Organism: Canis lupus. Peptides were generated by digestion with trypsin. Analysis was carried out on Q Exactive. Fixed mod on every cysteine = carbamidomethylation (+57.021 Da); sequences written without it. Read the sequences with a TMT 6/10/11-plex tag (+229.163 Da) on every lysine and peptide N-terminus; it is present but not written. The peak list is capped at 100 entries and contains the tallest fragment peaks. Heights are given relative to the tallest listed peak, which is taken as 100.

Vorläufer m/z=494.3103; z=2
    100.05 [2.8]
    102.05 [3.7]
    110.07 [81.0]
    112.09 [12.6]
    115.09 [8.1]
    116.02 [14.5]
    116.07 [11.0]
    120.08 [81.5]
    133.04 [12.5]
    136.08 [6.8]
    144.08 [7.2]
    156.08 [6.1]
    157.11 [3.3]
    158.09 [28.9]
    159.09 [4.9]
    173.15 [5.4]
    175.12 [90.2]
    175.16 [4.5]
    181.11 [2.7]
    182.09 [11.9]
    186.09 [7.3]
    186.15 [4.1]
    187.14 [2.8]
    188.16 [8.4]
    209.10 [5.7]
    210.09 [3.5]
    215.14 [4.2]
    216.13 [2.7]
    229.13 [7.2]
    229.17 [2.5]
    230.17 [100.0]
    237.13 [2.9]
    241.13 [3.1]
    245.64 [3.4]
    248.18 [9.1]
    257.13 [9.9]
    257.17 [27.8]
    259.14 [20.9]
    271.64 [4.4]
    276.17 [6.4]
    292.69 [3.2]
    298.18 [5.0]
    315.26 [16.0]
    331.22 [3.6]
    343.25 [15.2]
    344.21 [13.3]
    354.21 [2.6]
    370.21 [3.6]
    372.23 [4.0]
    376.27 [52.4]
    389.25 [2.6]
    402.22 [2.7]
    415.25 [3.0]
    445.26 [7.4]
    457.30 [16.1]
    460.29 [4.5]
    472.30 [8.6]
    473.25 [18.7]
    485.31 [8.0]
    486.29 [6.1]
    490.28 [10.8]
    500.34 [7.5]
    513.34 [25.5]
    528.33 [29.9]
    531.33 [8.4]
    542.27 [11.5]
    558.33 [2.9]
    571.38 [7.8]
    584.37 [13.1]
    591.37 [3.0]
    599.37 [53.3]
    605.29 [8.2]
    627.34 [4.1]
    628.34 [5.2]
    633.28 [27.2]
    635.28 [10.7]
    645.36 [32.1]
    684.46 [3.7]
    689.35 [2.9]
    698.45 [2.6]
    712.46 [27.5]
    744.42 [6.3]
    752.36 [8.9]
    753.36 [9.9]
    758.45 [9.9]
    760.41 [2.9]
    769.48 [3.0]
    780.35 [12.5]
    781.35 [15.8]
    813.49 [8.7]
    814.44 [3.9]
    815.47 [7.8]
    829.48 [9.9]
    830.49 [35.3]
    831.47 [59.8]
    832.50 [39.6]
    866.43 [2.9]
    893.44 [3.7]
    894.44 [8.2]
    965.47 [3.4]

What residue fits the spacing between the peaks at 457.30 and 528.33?
It works out to 71.03, which fits alanine (A) (residue mass 71.04).

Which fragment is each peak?
175.12 = y1 +R, 276.17 = y2 +T, 389.25 = y3 +L, 460.29 = y4 +A, 531.33 = y5 +A, 645.36 = y6 +N, 343.25 = b1 +I, 457.30 = b2 +N, 528.33 = b3 +A, 599.37 = b4 +A, 712.46 = b5 +L, 157.11 = y1-H2O, 158.09 = y1-NH3, 259.14 = y2-NH3, 372.23 = y3-NH3, 628.34 = y6-NH3, 315.26 = a1, 500.34 = a3, 571.38 = a4, 684.46 = a5, 485.31 = parent-H2O++, 257.13 = int(NAA), 370.21 = int(NAAL), 112.09 = immonium R-NH3, 230.17 = cleaved tag

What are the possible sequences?
INAALTR
Assignment confidence: 99%
Apparently also in the isolation window: NECFLAHK/3 at m/z 492.94, with 376.27 = y1, 473.25 = b2, 513.34 = y2, 584.37 = y3, 633.28 = b3, 780.35 = b4, 893.44 = b5